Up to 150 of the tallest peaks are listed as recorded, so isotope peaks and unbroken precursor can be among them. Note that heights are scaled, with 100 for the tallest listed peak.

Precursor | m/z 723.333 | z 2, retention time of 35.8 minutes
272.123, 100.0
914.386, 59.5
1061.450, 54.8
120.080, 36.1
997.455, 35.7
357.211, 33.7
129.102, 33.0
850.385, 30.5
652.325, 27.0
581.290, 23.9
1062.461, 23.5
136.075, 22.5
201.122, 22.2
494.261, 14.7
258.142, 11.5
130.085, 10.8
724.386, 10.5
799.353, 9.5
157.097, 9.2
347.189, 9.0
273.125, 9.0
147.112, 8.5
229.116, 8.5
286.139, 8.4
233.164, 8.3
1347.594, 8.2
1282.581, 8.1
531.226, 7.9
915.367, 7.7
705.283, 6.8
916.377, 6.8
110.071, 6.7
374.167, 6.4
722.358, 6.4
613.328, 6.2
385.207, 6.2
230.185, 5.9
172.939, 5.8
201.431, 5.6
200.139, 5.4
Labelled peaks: y1 (147.112); y3 (347.189); y4 (494.261); y5 (581.290); y6 (652.325); y7 (799.353); y8 (914.386); y9 (1061.450); y9(2+) (531.226); b2 (157.097); b3 (272.123); b4 (385.207); y1-NH3 (130.085); y2-H2O (258.142); y8-CH4SO (850.385); y9-CH4SO (997.455); y12-CH4SO (1282.581); a2 (129.102); a4 (357.211); internal DL-CO (201.122); internal DL (229.116); internal GDL (286.139); imm(F) (120.080); b3 isotope (273.125); y9 isotope (1062.461)
Proposed peptide: VGDLFDM[+15.9949]ASFAEK
Reliability: confident
Close rivals: nothing close
Calculated mass: 1444.6544 Da
Intensity explained: 83%
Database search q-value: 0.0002
Protein: Adenylosuccinate synthetase (purA, Q9KNX8)
Position in protein: 149-161
Organism: Vibrio cholerae
Residues the ladder does not order: V1-G2, A11-E12

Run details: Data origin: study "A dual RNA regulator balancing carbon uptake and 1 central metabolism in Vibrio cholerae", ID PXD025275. Species of origin: Vibrio cholerae O1 biovar El Tor str. N16961. Conditions of this sample: material: cell lysate immunoprecipitate; genotype: wild type with SPA-tagged vcdP over-expression plasmid; treatment: anti-FLAG pull-down; medium: LB; time: mid-log phase. For digestion, trypsin was used. Instrument: Q Exactive Plus, HCD.